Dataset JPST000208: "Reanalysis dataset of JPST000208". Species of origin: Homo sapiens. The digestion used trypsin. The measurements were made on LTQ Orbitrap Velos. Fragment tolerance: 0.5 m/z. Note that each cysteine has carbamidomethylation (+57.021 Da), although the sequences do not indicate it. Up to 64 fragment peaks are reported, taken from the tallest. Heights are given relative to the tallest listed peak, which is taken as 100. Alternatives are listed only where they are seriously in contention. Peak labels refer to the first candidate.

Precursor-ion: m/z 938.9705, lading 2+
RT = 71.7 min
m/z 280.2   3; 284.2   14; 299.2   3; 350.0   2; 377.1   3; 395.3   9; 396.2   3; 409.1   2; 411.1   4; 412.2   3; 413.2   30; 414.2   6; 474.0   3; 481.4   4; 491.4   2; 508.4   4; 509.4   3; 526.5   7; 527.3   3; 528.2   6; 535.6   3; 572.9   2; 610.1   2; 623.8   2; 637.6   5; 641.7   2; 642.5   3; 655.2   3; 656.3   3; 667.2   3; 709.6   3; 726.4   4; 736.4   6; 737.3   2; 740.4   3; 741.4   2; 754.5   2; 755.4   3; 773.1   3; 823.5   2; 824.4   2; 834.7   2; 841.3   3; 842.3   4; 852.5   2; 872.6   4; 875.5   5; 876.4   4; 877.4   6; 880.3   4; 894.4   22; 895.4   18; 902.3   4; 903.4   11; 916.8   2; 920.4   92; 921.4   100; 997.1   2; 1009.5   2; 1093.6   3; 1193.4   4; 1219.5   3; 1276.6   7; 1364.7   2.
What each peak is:
y5+ 667.2
y7+ 880.3
y8+ 1009.5
y10+ 1219.5
y11+ 1276.6
y16++ 903.4
b8+ 755.4
y16-H2O++ 894.4
b11-H2O+ 1093.6
First choice: ALDVDSGPLENVYESIR
Certainty: 0.90
Mods: none; Molecular formula: C81H129N21O30; Calculated monoisotopic mass: 1875.9214 Da; Explained intensity: 12%; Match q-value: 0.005; Protein: Lck-interacting transmembrane adapter 1 (LIME1, Q9H400); Position in protein: 242-258; Residues the ladder does not order: L2-S6, N11-V12, Y13-R17